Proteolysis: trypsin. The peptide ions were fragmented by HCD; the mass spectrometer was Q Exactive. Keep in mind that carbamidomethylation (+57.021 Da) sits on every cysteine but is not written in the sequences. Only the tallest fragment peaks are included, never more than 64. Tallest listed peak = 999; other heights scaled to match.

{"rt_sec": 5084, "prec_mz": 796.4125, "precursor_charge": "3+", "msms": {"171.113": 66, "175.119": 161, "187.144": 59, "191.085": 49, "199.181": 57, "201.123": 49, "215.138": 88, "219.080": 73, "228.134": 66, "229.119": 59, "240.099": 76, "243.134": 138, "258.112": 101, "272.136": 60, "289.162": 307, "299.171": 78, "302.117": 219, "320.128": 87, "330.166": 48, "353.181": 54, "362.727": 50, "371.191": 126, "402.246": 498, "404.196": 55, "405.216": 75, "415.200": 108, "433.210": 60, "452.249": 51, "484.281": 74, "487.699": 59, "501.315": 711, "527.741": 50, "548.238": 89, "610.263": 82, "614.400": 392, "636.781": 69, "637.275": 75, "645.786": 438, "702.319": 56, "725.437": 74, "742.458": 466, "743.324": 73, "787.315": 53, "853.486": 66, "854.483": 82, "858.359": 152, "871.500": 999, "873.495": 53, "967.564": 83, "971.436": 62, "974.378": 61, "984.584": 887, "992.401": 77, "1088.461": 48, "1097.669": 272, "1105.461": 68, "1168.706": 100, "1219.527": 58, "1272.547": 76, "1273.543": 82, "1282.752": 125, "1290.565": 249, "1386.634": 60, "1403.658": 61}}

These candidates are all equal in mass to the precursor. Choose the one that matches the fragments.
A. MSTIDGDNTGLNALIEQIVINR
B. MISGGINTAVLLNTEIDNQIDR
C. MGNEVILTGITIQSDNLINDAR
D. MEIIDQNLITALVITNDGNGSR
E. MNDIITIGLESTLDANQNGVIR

The answer is A, MSTIDGDNTGLNALIEQIVINR. b and y ions matched in the spectrum: 19 for A, 1 for B, 1 for C, 2 for D and 1 for E.

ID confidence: 99%
Labelled peaks:
- int. GL, 171.113
- y1, 175.119
- int. TI-CO, 187.144
- a2, 191.085
- int. ID-CO, 201.123
- int. TI, 215.138
- b2, 219.080
- int. LN, 228.134
- int. ID, 229.119
- int. IE, 243.134
- y2-NH3, 272.136
- y2, 289.162
- int. LNA, 299.171
- b3-H2O, 302.117
- b3, 320.128
- int. TID, 330.166
- int. IEQ-H2O, 353.181
- int. IEQ, 371.191
- y3, 402.246
- a4, 405.216
- b4-H2O, 415.200
- b4, 433.210
- y4, 501.315
- b5, 548.238
- y5, 614.400
- y6-NH3, 725.437
- y6, 742.458
- y7-H2O, 853.486
- y7, 871.500
- y8-NH3, 967.564
- y8, 984.584
- b10, 992.401
- b11-NH3, 1088.461
- y9, 1097.669
- y10, 1168.706
- b12, 1219.527
- b13-H2O, 1272.547
- b13-NH3, 1273.543
- y11, 1282.752
- b13, 1290.565
- b14-NH3, 1386.634
- b14, 1403.658